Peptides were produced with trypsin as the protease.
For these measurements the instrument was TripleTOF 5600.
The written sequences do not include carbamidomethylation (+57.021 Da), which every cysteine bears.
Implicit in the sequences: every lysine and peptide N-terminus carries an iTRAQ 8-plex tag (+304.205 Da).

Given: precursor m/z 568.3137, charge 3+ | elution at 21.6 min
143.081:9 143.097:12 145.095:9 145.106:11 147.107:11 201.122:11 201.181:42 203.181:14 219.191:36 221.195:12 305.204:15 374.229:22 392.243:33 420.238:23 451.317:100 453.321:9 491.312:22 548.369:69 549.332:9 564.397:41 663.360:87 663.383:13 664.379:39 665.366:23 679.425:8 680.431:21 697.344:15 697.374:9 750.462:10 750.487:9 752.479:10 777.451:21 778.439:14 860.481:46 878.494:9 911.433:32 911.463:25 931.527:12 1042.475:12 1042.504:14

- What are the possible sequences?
  DYNVDMIPK
ID confidence: 99%

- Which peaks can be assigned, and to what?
  451.317 y1, 548.369 y2, 392.243 a1, 911.433 b5, 420.238 b1, 697.344 b3, 1042.475 b6